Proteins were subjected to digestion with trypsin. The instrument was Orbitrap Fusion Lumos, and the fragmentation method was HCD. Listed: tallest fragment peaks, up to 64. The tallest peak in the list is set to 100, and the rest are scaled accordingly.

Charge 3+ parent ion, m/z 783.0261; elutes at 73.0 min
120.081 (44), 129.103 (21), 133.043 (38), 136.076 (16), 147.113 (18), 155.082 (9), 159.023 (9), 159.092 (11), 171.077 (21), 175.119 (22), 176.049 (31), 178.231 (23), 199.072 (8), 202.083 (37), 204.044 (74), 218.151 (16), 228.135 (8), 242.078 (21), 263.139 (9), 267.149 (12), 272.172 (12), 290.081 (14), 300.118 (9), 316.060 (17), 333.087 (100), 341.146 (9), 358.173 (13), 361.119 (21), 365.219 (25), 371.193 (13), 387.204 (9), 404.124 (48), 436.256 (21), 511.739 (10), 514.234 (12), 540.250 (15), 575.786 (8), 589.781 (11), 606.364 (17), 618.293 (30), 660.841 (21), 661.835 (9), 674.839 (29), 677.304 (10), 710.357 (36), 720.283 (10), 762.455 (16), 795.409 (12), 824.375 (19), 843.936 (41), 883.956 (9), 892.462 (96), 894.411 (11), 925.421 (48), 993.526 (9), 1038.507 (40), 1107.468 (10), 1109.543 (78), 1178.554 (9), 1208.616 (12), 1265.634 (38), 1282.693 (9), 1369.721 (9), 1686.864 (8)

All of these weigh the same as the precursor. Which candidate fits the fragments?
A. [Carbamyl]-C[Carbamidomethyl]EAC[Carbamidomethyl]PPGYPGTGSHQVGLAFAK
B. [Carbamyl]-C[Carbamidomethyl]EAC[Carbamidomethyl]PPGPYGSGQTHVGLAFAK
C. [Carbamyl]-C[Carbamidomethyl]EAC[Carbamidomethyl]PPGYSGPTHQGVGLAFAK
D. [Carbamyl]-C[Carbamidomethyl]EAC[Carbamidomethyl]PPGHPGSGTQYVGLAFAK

C. b and y ion matches: 13 for A, 12 for B, 15 for C and 12 for D.

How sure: probable
Ions assigned: {"imm. F": 120.081, "y1-H2O": 129.103, "imm. C(cam)": 133.043, "imm. Y": 136.076, "y1": 147.113, "int. PG": 155.082, "a1": 176.049, "b1": 204.044, "y2": 218.151, "b2": 333.087, "int. EAC[Carbamidomethyl]": 361.119, "y3": 365.219, "b3": 404.124, "y4": 436.256, "y6": 606.364, "b13-H2O++": 720.283, "y8": 762.455, "y16++": 795.409, "y17++": 843.936, "y18-NH3++": 883.956, "y18++": 892.462, "y13": 1282.693, "y14": 1369.721, "y17": 1686.864}